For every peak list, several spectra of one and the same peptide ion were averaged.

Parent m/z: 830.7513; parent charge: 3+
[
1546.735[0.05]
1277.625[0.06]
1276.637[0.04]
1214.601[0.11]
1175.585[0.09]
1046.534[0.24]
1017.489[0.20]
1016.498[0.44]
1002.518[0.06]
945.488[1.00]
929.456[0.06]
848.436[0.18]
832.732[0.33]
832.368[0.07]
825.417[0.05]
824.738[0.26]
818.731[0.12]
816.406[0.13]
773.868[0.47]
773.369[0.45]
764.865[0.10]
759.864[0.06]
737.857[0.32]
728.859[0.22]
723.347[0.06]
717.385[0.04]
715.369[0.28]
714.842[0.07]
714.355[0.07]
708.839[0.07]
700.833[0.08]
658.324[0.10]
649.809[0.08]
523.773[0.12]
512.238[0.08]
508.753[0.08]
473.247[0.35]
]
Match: LKDC[Carbamidomethyl]VVTEAPTTETPNAQSTSIK
Conf.: 90%
Mods: carbamidomethylation on C4
Formula: C104H176N28O40S
Calculated mass: 2489.2319 Da
Explained intensity: 66%
Backbone bonds with an ion: 9 of 22
Order not shown by the fragments: L1-V6, P10-T11, N16-K23
Ion assignments: 848.436 y8 | 1046.534 y10 | 523.773 y10 2+ | 1175.585 y11 | 1276.637 y12 | 737.857 y14 2+ | 715.369 b6 | 816.406 b7 | 473.247 b8 2+ | 1016.498 b9 | 508.753 b9 2+ | 1214.601 b11 | 658.324 b12 2+ | 773.369 b14 2+ | 717.385 y7-NH3 | 728.859 y14-H2O 2+ | 929.456 y18-NH3 2+ | 649.809 b12-NH3 2+ | 764.865 b14-NH3 2+ | 824.738 p-H2O 3+ | 773.868 b14 2+ 13C | 1017.489 b9 13C

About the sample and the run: Organism(s): Zea mays. The spectra were recorded with CID fragmentation.